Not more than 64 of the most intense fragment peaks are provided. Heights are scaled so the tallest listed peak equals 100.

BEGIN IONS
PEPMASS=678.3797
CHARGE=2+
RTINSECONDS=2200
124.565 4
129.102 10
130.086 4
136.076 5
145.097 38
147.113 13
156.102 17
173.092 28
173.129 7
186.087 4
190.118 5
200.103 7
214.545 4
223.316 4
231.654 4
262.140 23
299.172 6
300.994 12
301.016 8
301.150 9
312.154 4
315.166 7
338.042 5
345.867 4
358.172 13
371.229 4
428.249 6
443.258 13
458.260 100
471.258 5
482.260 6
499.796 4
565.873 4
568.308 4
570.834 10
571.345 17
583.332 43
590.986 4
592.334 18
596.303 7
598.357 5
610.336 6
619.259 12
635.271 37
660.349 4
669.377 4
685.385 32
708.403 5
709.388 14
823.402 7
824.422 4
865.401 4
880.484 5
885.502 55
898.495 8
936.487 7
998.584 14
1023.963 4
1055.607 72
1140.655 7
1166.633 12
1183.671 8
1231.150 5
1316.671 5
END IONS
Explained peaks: 147.113 y1 | 262.140 y2 | 458.260 y4 | 571.345 y5 | 685.385 y6 | 885.502 y7 | 443.258 y7 2+ | 998.584 y8 | 499.796 y8 2+ | 1055.607 y9 | 1183.671 y10 | 592.334 y10 2+ | 173.092 b2 | 301.150 b3 | 358.172 b4 | 471.258 b5 | 898.495 b8 | 129.102 y1-H2O | 130.086 y1-NH3 | 1166.633 y10-NH3 | 583.332 y10-H2O 2+ | 880.484 b8-H2O | 145.097 a2 | 669.377 precursor-H2O 2+ | 186.087 int(QG) | 200.103 int(AQ) | 299.172 int(QGI) | 312.154 int(PVD) | 315.166 int(K(lac)N) | 371.229 int(GIK(lac)) | 428.249 int(IK(lac)N)
Hits:
1) TAQGIK(lac)NLPVDK 90%
PTMs: lactylation on K6
Molecular formula: C59H102N16O20
Precursor error: -0.6 ppm
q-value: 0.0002

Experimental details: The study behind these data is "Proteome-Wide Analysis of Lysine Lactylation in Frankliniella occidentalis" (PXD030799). Sample: Frankliniella sp. BIOUG14947-G11. Sample conditions: material: whole insect; extract: anti-lactyllysine immunoaffinity enrichment. The peptides come from proteins digested with trypsin. Which instrument and fragmentation? Q Exactive HF and HCD.